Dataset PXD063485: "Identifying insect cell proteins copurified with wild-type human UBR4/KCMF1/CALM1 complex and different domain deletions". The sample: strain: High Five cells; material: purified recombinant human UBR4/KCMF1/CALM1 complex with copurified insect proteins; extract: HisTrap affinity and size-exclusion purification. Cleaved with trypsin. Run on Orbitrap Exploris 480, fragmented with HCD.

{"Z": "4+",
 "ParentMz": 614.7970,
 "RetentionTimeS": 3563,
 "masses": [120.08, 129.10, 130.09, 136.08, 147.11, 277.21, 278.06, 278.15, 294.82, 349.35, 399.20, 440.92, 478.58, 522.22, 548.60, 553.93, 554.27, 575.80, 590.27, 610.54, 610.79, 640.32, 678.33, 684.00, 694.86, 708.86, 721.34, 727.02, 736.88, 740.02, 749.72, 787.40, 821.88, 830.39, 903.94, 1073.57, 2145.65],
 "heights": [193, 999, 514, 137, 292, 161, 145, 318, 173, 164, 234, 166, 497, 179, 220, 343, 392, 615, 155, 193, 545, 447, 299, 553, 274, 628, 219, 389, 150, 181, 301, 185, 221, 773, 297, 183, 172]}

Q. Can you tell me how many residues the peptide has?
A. The peptide is 19 residues long.

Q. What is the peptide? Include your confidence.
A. LREYGLFRDEHQDFKDEMK (99%)

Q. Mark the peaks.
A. 120.08 is imm F; 129.10 is y1-18; 130.09 is y1-17; 136.08 is imm Y; 147.11 is y1; 278.15 is y2; 399.20 is y6^2+; 522.22 is y4; 553.93 is b13^3+; 554.27 is b13^3+ 13C; 575.80 is b9^2+; 610.54 is p-17^4+; 610.79 is p-17^4+ 13C; 640.32 is b10^2+; 684.00 is b16^3+; 708.86 is b11^2+; 727.02 is b17^3+; 821.88 is b13-17^2+; 830.39 is b13^2+; 903.94 is b14^2+

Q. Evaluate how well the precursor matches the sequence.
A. Error in ppm: -0.1 (calculated m/z 614.7970).

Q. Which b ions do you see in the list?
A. b9, b10, b11, b13, b14, b16 and b17.

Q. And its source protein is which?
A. Small ribosomal subunit protein mS33 (LOC113508101, A0A7E5X367), residues 76 to 94.